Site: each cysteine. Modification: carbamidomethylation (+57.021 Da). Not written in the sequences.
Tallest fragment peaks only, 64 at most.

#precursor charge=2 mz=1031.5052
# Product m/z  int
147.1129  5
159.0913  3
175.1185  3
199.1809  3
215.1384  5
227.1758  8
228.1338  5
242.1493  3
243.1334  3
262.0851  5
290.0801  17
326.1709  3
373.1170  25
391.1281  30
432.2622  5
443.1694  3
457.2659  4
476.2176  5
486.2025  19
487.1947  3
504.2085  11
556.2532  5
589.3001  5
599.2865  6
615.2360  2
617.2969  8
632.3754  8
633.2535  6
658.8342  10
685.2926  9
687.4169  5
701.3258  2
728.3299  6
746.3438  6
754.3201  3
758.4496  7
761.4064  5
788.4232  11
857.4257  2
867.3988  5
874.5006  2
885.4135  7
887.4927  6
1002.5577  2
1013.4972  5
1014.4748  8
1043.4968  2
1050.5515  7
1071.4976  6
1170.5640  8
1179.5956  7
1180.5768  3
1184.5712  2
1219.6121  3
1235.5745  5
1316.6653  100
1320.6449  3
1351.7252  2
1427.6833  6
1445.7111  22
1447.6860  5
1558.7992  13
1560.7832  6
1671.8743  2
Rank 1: CETLLEPGCQLESLWVK
Est. probability: 0.99
Other candidates: none in contention
Molecular formula: C90H144N22O29S2; Theoretical neutral mass: 2060.9911 Da; Precursor mass error: +2.3 ppm; Explained intensity: 72%
What each peak is: 147.1129 = y1 | 432.2622 = y3 | 632.3754 = y5 | 874.5006 = y7 | 1002.5577 = y8 | 1219.6121 = y10 | 1316.6653 = y11 | 658.8342 = y11 2+ | 1445.7111 = y12 | 1558.7992 = y13 | 1671.8743 = y14 | 290.0801 = b2 | 391.1281 = b3 | 504.2085 = b4 | 617.2969 = b5 | 746.3438 = b6 | 1427.6833 = y12-H2O | 373.1170 = b3-H2O | 486.2025 = b4-H2O | 599.2865 = b5-H2O | 728.3299 = b6-H2O | 262.0851 = a2 | 476.2176 = a4 | 589.3001 = a5 | 199.1809 = int LL-CO | 215.1384 = int TL | 227.1758 = int LL | 242.1493 = int QL | 243.1334 = int LE | 443.1694 = int PGCQ | 457.2659 = int ETLL | 556.2532 = int PGCQL | 685.2926 = int PGCQLE | 159.0913 = W immonium

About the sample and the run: Source species: Homo sapiens. Recorded for this sample: run type: fraction series; strain: Hep3B; material: cells; health: hepatocellular carcinoma; method: Q Exactive, data-dependent LC-MS/MS; fraction: fraction 9. Fragmentation method: HCD.